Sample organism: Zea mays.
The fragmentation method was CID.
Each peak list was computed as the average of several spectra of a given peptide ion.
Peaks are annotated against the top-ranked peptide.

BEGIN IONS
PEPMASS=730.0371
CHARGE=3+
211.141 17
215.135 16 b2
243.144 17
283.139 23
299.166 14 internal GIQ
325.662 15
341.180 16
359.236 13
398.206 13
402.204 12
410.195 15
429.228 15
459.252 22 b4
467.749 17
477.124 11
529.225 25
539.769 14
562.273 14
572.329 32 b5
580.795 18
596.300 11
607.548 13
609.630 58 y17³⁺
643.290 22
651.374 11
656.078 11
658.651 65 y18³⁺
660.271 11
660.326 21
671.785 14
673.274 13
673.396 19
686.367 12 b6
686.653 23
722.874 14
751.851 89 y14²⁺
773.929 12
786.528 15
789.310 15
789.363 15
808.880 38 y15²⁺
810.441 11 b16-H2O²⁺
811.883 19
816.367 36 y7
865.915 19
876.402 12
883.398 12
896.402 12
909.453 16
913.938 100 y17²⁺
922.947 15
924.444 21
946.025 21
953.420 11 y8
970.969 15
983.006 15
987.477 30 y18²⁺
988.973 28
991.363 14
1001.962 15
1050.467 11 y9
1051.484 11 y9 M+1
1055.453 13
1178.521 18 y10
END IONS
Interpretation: TLFPLNPGGIQPHPPATC[Carbamidomethyl]DR [very likely, 90%]
Molecular formula: C97H150N28O28S; Monoisotopic mass: 2187.0895 Da; Explained intensity: 44%; Cleavages seen: 9 of 19; Order taken from the database: T1-L2, P7-I10, P14-R20